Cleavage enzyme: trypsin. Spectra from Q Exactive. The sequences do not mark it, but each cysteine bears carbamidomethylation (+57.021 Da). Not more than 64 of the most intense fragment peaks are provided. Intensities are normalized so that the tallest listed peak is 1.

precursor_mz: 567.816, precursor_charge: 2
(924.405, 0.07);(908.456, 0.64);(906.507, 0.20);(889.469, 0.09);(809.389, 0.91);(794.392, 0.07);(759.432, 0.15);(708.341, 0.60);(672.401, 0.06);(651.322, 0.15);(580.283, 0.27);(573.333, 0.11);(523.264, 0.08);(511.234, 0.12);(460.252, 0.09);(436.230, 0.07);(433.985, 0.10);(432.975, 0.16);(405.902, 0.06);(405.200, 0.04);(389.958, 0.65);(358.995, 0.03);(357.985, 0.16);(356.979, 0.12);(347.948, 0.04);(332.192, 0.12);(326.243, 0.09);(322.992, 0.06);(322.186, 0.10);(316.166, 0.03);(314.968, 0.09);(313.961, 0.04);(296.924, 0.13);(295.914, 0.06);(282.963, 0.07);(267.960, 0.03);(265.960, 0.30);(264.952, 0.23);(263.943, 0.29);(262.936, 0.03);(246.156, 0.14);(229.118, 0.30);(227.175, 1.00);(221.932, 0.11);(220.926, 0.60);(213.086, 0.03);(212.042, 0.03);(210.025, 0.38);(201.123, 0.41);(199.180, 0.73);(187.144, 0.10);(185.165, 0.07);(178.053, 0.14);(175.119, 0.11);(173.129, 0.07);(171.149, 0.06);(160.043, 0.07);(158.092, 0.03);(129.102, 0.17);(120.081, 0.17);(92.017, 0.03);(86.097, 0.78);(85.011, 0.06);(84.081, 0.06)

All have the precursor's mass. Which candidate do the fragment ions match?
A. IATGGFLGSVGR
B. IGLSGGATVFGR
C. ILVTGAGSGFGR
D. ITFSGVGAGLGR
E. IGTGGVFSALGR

ILVTGAGSGFGR (C). Matches among the b and y ions: 1 for A, 1 for B, 11 for C, 1 for D and 1 for E.

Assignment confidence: secure
Explained peaks: L/I immonium 86.097, F immonium 120.081, y1-NH3 158.092, internal-VT-CO 173.129, y1 175.119, a2 199.180, internal-VT 201.123, b2 227.175, b3 326.243, y9++ 405.200, y4 436.230, y5 523.264, y6 580.283, y7 651.322, y8 708.341, y9 809.389, y10 908.456
Another precursor seems to contribute: VEFSVIQGQK [z=2] - b2 229.118, y3 332.192, y4 460.252, y5 573.333, y6 672.401, y7 759.432, y8 906.507